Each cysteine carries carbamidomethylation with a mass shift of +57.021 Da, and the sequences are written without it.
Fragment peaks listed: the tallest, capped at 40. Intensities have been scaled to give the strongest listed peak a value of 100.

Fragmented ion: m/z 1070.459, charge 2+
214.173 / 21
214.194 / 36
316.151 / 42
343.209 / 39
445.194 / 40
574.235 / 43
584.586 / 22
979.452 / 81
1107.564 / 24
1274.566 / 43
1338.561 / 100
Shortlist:
* K[+72.0211]DEELDPM[+15.9949]DPSSYSDAPR, weak
Fragment matches: 1338.561 y12, 979.452 y9, 574.235 b4, 1274.566 y12-CH4SO, 316.151 b2, 445.194 b3, 343.209 y3

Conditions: Origin (species): Homo sapiens. Sample conditions: strain: HepG2; material: cells; health: hepatoblastoma; genotype: SIRT1 knockout; extract: lysine lactylation peptide enrichment (pan anti-Kla). The digesting enzyme was trypsin. Instrument used: Q Exactive HF. Fragmentation used: HCD.